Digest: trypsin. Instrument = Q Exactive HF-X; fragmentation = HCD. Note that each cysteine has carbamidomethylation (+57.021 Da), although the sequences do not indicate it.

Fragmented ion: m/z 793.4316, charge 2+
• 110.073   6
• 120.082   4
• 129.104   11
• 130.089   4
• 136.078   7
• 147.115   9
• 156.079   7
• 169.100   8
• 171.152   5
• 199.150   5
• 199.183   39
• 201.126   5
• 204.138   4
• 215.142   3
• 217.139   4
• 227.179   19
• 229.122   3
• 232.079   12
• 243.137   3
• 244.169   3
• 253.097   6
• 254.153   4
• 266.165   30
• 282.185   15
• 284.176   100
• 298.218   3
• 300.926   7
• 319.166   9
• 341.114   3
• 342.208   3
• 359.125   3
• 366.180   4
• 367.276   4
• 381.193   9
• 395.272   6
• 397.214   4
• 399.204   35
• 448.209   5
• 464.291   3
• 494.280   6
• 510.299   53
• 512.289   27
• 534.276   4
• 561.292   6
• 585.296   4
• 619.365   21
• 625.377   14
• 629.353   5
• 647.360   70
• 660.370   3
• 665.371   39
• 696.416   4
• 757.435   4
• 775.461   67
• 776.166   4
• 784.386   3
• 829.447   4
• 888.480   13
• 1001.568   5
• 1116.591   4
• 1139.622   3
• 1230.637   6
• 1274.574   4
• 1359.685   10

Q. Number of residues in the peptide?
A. Residues: 14.

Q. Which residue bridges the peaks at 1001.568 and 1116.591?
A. Here the gap is 115.023, a match for aspartate (D) with its residue mass of 115.027.

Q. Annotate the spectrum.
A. 199.18 = a2, 227.18 = b2, 888.48 = y8, 129.10 = y1-H2O, 1359.69 = y12, 147.12 = y1, 319.17 = y3, 561.29 = y5, 1230.64 = y11, 448.21 = y4, 1001.57 = y9, 204.14 = y2, 130.09 = y1-NH3, 1116.59 = y10, 585.30 = b5, 660.37 = y6

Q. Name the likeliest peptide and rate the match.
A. LIENDIIDVLEN(deam)GK (0.99)

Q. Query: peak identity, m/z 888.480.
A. You are looking at y8 at m/z 888.480, which corresponds to the last 8 residues (IDVLENGK), charge 1+.

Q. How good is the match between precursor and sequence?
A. +15.1 ppm, based on a calculated m/z of 793.4196.